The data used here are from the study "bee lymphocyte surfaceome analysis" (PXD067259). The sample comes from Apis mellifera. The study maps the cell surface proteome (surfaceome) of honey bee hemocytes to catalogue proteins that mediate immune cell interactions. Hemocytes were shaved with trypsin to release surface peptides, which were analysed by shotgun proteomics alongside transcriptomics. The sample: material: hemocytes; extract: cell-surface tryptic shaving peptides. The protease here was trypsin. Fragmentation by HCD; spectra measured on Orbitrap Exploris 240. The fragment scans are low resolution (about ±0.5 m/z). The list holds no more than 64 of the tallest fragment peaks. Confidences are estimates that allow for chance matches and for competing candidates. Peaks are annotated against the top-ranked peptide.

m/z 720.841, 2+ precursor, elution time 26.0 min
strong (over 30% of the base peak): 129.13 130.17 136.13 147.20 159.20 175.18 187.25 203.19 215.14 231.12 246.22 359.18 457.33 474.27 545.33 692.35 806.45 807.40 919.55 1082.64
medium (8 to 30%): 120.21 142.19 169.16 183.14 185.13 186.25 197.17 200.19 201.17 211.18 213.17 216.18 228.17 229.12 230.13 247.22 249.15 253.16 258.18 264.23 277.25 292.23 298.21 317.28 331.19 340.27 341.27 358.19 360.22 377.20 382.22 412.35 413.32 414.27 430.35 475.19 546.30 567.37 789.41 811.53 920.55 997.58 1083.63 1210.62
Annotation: y1 (175.18), y3 (377.20), y4 (474.27), y5 (545.33), y6 (692.35), y7 (806.45), y8 (919.55), y9 (1082.64), y10 (1210.62), b2 (231.12), b3 (359.18), y7-NH3 (789.41), b2-H2O (213.17), b3-H2O (341.27), a2 (203.19), a3 (331.19), F immonium (120.21), Y immonium (136.13), y4 isotope (475.19), y5 isotope (546.30), y7 isotope (807.40), y8 isotope (920.55), y9 isotope (1083.63)
ID: TEQYLNFAPSDR
ID confidence: almost certain
Modified residues: none; Formula: C63H93N17O22; Calculated mass: 1439.6681 Da; Intensity explained: 47%; Cleavages seen: 9 of 11; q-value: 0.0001; Source protein: Uncharacterized protein LOC725122 isoform X1 (LOC725122, A0A7M7G267); Taxon: Apis mellifera; Neutral mass: 1439.667 Da